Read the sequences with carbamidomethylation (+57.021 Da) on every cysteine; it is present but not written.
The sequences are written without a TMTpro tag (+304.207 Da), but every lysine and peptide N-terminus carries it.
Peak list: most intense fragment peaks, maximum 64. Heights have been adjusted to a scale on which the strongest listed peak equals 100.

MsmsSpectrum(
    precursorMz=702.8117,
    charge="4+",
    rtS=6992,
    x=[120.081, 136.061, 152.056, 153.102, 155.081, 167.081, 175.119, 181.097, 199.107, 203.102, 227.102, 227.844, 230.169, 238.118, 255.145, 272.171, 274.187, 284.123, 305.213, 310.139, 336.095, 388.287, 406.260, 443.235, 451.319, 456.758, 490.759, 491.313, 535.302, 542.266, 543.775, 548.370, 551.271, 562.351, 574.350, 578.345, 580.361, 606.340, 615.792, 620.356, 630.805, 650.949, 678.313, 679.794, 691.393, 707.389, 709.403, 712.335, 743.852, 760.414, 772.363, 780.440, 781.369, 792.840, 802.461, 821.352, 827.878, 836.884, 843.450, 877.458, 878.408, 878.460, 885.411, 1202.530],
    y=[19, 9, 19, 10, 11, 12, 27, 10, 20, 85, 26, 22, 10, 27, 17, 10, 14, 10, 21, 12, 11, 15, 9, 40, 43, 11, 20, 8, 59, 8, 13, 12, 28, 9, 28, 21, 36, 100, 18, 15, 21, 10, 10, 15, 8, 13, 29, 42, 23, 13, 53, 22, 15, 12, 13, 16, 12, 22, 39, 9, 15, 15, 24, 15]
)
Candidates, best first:
* TEAPGT[Phospho]PEGPEPERPS[Phospho]PGDGNPR (firm)
Modified residues: phosphorylation on T6 and phosphorylation on S16
Mass error: +1.8 ppm
Bonds covered: 11 of 22
From protein: Solute carrier family 12 member 7 (SLC12A7, Q9Y666)
Location: 25-47
Organism: Homo sapiens
Order not fixed by the main ion series: P4-G5, T6-E8, P10-E11, P12-S16, P17-D19, G20-N21
Annotated peaks: 155.081 -> int(PG), 175.119 -> y(1), 199.107 -> int(PE-CO), 227.102 -> int(PE), 255.145 -> y(2)-NH3, 272.171 -> y(2), 284.123 -> int(PEG), 305.213 -> tag ion, 336.095 -> int(PGT[Phospho]), 406.260 -> b(1), 443.235 -> y(4), 535.302 -> b(2), 578.345 -> a(3), 606.340 -> b(3), 630.805 -> y(12)-H3PO4++, 678.313 -> prec-H3PO4++++, 679.794 -> y(12)++, 712.335 -> y(7), 743.852 -> y(14)-H3PO4++, 760.414 -> b(5), 772.363 -> y(15)-H3PO4++, 792.840 -> y(14)++, 821.352 -> y(15)++, 836.884 -> y(16)-H3PO4++, 843.450 -> b(6)-H3PO4, 878.408 -> y(9)-H3PO4, 885.411 -> y(17)-H3PO4++

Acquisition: The analysed material came from Homo sapiens. Sample conditions: method: TMTpro 18-plex, Orbitrap HCD MS2. The digesting enzyme was trypsin. The fragments were produced by HCD.